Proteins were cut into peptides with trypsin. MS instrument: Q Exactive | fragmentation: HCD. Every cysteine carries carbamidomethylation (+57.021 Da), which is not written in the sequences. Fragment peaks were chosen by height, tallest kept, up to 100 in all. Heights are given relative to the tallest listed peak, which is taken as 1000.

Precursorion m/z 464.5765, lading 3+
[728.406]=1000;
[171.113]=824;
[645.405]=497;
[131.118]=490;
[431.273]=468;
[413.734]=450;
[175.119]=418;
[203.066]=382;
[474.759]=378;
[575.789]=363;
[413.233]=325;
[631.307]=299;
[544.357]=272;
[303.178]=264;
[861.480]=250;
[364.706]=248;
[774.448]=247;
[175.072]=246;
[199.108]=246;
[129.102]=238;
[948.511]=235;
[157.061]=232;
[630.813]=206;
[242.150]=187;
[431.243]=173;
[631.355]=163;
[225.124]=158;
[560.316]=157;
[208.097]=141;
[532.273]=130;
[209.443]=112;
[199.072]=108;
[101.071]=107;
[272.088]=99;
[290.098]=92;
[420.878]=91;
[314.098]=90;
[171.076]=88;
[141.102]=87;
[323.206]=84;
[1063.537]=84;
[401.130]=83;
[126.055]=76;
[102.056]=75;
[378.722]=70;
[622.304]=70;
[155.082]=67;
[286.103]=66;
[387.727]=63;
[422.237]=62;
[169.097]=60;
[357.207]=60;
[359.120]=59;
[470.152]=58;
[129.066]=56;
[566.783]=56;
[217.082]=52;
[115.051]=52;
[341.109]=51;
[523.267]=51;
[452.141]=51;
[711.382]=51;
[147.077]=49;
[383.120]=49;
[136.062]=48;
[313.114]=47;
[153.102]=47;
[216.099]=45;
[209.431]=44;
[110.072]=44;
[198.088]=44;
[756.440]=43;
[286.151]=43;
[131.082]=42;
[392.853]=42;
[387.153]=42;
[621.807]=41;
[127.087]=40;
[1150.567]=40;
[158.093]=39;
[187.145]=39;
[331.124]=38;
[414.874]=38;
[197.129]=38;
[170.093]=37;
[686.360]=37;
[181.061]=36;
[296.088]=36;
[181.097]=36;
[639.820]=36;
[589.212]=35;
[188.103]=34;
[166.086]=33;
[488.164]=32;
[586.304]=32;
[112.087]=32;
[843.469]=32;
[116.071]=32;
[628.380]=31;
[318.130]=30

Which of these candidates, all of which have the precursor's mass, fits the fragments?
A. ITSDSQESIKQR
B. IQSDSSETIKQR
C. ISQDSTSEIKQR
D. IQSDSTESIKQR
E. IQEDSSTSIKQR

IQSDSSETIKQR, listed as B. Matches among the b and y ions: 5 for A, 18 for B, 11 for C, 14 for D and 8 for E.

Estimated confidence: confident, 99%
Ion assignments: 175.119 is y1, 303.178 is y2, 431.273 is y3, 544.357 is y4, 645.405 is y5, 323.206 is y5²⁺, 774.448 is y6, 387.727 is y6²⁺, 861.480 is y7, 431.243 is y7²⁺, 948.511 is y8, 474.759 is y8²⁺, 1063.537 is y9, 532.273 is y9²⁺, 1150.567 is y10, 575.789 is y10²⁺, 639.820 is y11²⁺, 242.150 is b2, 158.093 is y1-NH3, 286.151 is y2-NH3, 628.380 is y5-NH3, 756.440 is y6-H2O, 378.722 is y6-H2O²⁺, 843.469 is y7-H2O, 422.237 is y7-H2O²⁺, 523.267 is y9-H2O²⁺, 566.783 is y10-H2O²⁺, 630.813 is y11-H2O²⁺, 631.307 is y11-NH3²⁺, 225.124 is b2-NH3, 272.088 is SDS-H2O internal, 290.098 is SDS internal, 313.114 is QSD-H2O internal, 318.130 is SET internal, 331.124 is QSD internal, 101.071 is Q immonium, 102.056 is E immonium, 112.087 is R-NH3 immonium